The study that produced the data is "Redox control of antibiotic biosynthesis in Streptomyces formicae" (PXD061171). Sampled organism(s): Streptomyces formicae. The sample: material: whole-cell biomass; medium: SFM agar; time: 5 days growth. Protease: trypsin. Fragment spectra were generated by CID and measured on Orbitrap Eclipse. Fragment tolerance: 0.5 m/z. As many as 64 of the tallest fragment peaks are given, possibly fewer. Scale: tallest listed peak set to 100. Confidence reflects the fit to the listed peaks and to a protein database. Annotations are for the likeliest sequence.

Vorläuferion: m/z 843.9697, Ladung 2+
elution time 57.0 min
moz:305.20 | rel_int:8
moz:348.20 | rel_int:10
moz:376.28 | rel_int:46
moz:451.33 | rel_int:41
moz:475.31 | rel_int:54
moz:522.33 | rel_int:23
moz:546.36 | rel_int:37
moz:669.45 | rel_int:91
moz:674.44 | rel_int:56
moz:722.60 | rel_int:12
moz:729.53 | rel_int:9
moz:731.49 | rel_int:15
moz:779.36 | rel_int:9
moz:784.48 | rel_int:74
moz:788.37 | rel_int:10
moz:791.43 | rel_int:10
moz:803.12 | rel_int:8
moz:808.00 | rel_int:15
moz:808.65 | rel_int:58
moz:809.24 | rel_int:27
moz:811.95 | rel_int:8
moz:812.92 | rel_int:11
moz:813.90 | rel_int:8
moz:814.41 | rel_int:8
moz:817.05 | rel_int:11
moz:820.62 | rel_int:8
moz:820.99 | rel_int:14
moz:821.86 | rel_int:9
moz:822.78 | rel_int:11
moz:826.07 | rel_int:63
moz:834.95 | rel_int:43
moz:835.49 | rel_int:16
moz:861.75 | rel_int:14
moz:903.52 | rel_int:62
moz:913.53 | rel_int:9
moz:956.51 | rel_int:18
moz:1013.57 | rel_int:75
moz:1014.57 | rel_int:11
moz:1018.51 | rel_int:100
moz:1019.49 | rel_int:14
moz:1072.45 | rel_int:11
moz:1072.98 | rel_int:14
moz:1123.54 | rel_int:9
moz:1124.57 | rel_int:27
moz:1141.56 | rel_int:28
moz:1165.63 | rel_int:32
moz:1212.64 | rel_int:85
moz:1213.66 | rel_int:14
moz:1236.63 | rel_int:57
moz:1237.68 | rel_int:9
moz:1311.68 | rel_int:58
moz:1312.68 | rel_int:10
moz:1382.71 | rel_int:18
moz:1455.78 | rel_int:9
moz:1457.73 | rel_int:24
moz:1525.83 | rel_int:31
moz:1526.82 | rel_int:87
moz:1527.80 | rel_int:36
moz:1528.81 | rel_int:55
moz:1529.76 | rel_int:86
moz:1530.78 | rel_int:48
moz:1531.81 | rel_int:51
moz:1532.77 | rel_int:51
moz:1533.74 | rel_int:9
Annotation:
b8 1018.51
y3 669.45
y9 1212.64
y7 1013.57
y4 784.48
b7 903.52
y10 1311.68
b10 1236.63
b4 674.44
b2 475.31
b1 376.28
p-H2O++ 834.95
y1 451.33
b3 546.36
b9 1165.63
y8 1141.56
y8-NH3 1124.57
y2 522.33
y6 956.51
b5 731.49
b8 13C 1019.49
y9 13C 1213.66
y7 13C 1014.57
b6 788.37
a1 348.20
y10 13C 1312.68
y8-H2O 1123.54
b10 13C 1237.68
Peptide: [TMTpro]-AVAQGGDDFAK[TMTpro] [99%]
PTMs: a TMTpro tag on the N-terminus and a TMTpro tag on K11
Formula: C62[13C]14H121N15[15N]4O23
Explained intensity: 56%
Bonds covered: 10 of 10
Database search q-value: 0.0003
Taxon: Streptomyces formicae